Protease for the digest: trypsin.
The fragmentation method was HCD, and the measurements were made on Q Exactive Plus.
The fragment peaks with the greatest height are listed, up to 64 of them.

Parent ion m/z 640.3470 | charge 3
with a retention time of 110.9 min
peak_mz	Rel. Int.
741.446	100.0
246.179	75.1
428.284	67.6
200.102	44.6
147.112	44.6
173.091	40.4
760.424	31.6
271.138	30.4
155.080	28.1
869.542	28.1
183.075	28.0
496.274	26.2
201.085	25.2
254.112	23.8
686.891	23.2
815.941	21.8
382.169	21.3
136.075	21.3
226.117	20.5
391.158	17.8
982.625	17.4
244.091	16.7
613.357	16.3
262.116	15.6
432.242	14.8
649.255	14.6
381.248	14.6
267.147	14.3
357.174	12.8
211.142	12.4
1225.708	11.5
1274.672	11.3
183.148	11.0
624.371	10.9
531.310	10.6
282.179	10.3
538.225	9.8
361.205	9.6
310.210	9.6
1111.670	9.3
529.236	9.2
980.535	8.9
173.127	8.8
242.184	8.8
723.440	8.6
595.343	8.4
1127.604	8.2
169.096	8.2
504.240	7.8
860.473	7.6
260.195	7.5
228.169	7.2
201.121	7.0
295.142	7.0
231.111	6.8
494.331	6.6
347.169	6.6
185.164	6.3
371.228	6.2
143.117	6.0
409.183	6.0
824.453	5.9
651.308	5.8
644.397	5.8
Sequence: EAAQFFNELKPLVADVK (99%)
Modified residues: none; Formula: C89H139N21O26; Mass error: -0.4 ppm; Matched intensity: 76%; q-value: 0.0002
Identified fragments:
147.112: y1
246.179: y2
361.205: y3
432.242: y4
531.310: y5
644.397: y6
741.446: y7
371.228: y7++
869.542: y8
982.625: y9
1111.670: y10
1225.708: y11
613.357: y11++
686.891: y12++
760.424: y13++
824.453: y14++
201.085: b2
228.169: y2-H2O
723.440: y7-H2O
815.941: y14-NH3++
183.075: b2-H2O
254.112: b3-H2O
382.169: b4-H2O
529.236: b5-H2O
173.091: a2
183.148: int PL-CO
200.102: int AQ
211.142: int PL
242.184: int LK
244.091: int NE
262.116: int FN
267.147: int FF-CO
271.138: int AAQ
295.142: int FF
310.210: int PLV
347.169: int AQF
357.174: int NEL
381.248: int PLVA
391.158: int FNE
409.183: int FFN
496.274: int PLVAD
504.240: int FNEL
538.225: int FFNE
595.343: int PLVADV